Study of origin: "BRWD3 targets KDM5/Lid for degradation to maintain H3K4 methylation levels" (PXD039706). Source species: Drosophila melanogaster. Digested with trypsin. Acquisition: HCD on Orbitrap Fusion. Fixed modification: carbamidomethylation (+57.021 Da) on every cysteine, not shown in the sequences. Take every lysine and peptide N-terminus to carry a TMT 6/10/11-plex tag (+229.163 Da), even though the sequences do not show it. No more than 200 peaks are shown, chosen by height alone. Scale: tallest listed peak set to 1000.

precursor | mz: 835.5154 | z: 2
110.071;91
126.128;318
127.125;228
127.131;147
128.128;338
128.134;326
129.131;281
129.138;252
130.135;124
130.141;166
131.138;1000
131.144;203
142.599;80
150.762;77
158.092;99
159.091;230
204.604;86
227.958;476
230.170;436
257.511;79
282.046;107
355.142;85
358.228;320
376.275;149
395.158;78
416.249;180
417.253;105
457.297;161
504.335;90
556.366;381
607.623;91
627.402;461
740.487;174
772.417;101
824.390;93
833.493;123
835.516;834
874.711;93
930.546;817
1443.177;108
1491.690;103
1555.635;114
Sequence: QVVALPPSVSSK, confident
PTMs: only the fixed ones | Elemental formula: C70[13C]8H134N16[15N]2O21 | Calculated mass: 1669.0180 Da | Intensity explained: 74% | Bond coverage: 7 of 11 | Organism: Drosophila melanogaster
Interpreted peaks: 126.128 -> tag reporter, 127.125 -> tag reporter, 127.131 -> tag reporter, 128.128 -> tag reporter, 128.134 -> tag reporter, 129.131 -> tag reporter, 129.138 -> tag reporter, 130.135 -> tag reporter, 130.141 -> tag reporter, 131.138 -> tag reporter, 131.144 -> tag reporter, 230.170 -> whole tag, 358.228 -> b1, 376.275 -> y1, 457.297 -> b2, 556.366 -> b3, 627.402 -> b4, 740.487 -> b5, 833.493 -> y6, 835.516 -> p^2+, 930.546 -> y7